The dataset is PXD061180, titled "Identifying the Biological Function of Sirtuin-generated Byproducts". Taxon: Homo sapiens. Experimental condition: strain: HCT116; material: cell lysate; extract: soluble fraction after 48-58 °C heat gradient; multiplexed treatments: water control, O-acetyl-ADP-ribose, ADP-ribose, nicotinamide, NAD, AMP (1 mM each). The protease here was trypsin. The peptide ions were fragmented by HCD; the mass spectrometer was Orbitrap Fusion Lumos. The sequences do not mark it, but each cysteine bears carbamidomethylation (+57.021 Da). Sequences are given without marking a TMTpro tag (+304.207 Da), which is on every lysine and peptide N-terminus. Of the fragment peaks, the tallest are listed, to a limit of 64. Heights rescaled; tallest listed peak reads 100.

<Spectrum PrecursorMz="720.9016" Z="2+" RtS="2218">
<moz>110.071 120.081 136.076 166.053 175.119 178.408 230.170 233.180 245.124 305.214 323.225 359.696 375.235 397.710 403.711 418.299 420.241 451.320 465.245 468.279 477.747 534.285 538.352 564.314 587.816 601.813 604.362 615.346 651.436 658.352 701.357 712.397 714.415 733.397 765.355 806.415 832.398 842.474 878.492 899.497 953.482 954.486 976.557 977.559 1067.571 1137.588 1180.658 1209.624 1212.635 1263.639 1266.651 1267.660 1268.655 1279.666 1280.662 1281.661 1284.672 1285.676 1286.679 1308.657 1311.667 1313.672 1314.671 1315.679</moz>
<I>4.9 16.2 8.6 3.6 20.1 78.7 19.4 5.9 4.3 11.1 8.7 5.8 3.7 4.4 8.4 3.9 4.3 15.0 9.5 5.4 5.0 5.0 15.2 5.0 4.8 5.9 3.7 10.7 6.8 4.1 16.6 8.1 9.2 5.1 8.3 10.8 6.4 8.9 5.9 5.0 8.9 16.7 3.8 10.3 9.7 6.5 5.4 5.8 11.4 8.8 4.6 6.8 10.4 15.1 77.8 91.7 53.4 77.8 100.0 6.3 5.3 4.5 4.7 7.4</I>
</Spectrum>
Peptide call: CVNQFIISR
Conf.: 70%
Other possibilities: something unlisted, 30%
Neutral mass: 1439.789 Da
Marked peaks: 120.081 imm. F, 175.119 y1, 245.124 y2-NH3, 305.214 cleaved tag, 375.235 y3, 465.245 b1, 564.314 b2, 806.415 b4, 953.482 b5, 976.557 y8